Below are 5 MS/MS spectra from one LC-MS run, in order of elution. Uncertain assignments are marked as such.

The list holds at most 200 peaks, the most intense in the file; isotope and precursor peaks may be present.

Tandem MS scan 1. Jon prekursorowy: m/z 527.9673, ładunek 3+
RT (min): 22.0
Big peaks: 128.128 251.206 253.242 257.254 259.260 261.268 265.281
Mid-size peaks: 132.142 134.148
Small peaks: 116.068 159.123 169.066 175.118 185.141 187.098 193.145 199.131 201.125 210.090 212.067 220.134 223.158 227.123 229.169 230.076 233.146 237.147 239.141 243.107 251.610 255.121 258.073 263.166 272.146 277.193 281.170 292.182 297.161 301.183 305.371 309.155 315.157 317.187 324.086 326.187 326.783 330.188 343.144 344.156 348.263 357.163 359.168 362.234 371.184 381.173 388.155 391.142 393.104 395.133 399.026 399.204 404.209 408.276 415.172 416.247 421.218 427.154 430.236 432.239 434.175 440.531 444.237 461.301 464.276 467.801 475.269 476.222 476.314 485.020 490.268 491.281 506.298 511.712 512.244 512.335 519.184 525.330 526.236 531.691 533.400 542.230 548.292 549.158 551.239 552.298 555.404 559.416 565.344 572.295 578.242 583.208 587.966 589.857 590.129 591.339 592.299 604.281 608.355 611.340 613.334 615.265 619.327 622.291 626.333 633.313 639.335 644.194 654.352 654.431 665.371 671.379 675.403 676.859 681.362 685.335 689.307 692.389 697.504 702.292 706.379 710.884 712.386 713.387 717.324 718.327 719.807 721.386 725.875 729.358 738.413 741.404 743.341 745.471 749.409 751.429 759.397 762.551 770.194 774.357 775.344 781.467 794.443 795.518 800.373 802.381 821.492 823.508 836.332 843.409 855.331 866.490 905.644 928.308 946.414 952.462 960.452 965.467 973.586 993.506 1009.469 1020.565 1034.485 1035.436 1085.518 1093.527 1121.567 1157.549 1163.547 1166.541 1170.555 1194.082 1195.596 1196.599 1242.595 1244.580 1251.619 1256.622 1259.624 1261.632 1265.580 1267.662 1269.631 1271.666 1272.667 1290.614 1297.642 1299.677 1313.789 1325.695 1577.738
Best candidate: no peptide assigned
Measured neutral mass: 1580.880 Da

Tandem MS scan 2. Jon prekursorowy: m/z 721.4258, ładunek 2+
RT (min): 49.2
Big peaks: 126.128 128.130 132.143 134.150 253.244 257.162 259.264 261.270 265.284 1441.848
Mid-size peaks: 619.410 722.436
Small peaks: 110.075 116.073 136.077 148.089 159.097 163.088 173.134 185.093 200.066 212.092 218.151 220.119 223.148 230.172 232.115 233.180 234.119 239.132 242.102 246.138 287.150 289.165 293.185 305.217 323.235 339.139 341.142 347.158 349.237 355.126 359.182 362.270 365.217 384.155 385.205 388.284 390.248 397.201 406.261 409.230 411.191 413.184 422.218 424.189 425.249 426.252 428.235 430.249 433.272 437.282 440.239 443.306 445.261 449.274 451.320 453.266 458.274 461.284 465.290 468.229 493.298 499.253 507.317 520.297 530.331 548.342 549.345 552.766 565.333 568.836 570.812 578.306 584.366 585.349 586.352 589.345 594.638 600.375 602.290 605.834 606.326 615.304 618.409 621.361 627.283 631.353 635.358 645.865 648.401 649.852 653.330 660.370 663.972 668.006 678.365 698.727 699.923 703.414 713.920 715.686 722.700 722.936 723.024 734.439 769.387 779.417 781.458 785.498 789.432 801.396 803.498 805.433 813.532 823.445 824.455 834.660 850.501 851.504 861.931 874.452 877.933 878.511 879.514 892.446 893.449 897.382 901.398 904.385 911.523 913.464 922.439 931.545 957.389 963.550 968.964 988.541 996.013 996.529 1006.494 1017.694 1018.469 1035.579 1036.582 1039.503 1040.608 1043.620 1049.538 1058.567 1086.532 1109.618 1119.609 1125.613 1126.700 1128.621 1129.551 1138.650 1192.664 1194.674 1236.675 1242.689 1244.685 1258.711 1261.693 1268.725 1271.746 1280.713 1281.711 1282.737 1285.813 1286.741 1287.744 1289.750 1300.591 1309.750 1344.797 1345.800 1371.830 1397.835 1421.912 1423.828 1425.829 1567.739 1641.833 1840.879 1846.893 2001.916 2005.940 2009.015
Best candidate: not identified
Measured neutral mass: 1440.837 Da

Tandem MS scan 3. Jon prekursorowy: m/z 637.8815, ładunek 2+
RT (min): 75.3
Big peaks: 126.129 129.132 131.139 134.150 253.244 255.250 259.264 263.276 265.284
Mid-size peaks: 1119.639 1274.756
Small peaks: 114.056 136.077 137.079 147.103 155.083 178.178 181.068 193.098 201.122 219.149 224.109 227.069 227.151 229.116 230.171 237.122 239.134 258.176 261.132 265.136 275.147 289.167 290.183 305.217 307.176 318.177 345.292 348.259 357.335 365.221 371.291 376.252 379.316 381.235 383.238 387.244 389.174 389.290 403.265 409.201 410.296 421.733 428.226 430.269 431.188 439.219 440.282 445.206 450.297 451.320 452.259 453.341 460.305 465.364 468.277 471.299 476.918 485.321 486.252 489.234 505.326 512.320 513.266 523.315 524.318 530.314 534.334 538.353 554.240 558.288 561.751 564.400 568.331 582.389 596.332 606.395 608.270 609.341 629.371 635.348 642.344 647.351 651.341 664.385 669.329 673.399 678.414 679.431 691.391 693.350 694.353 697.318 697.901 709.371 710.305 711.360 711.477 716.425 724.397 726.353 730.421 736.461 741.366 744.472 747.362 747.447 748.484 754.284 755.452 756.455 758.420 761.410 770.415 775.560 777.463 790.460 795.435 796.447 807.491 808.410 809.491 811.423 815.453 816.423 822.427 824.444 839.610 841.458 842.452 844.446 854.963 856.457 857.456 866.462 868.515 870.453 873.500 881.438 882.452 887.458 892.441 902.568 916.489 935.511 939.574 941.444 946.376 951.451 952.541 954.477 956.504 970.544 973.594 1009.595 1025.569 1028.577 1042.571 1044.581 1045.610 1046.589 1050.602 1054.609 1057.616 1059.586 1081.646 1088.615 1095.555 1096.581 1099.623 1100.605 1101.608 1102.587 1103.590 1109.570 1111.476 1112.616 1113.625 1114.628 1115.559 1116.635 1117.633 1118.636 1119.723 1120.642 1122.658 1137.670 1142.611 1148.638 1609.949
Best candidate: unknown
Measured neutral mass: 1273.748 Da

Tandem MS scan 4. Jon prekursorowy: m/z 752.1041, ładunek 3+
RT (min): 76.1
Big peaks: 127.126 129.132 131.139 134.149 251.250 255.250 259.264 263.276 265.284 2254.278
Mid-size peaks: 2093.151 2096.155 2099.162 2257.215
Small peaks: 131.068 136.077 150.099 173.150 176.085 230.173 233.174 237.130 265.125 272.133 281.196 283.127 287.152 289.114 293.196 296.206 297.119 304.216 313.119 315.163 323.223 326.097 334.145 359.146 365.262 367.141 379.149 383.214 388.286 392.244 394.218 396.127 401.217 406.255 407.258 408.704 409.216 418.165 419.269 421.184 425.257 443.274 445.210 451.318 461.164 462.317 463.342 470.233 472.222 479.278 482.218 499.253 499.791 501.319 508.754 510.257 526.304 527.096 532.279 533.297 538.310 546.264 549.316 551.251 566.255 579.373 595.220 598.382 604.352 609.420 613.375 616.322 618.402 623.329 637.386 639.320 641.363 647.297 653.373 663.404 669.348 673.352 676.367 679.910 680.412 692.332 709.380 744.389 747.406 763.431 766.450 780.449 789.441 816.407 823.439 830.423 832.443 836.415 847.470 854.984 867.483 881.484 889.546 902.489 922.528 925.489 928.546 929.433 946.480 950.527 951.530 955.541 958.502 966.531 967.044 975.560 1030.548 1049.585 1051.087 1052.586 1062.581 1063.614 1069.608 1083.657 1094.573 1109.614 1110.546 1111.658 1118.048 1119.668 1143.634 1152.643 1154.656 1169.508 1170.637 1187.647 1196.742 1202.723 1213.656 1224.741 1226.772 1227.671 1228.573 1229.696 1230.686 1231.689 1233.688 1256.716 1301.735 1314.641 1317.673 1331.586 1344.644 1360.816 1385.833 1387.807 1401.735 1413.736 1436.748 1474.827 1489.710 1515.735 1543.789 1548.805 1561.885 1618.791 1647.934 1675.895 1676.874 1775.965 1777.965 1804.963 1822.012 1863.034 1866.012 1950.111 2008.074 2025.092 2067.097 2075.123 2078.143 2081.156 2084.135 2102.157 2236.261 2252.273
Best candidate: no peptide assigned
Measured neutral mass: 2253.290 Da

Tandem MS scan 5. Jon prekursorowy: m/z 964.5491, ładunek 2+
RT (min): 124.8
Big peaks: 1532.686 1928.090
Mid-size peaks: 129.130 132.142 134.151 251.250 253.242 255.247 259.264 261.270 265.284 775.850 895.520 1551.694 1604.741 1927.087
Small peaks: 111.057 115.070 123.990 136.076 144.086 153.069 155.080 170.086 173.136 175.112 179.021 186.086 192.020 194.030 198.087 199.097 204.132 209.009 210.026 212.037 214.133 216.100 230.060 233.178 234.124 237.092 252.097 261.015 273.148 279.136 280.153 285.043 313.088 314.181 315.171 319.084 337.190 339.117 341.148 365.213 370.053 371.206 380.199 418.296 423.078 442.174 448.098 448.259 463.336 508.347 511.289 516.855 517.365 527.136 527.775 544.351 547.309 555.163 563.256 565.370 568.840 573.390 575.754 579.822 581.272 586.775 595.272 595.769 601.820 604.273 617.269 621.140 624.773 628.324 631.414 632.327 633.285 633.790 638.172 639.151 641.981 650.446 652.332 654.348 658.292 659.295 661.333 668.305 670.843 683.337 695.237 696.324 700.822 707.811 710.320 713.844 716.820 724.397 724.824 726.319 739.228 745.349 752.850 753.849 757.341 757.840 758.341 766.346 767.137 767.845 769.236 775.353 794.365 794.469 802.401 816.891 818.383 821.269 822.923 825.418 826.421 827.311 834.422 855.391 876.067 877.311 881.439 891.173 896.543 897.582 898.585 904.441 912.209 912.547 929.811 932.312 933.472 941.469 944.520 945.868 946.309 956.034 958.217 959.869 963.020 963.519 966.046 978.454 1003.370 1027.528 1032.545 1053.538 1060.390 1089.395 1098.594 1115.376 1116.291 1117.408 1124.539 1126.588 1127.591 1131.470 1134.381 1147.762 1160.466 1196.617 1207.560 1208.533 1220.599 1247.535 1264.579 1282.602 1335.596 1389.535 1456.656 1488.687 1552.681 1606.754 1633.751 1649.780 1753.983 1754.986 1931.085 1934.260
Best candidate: no peptide assigned
Measured neutral mass: 1927.084 Da

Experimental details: Biological source: Cricetulus griseus. Recorded for this sample: run type: fraction series; strain: CHO-K1 GS; material: cells; extract: tryptic peptides, high pH reversed-phase fraction; fraction: fraction 3. Proteolytic enzyme: trypsin. The mass spectrometer was timsTOF Pro.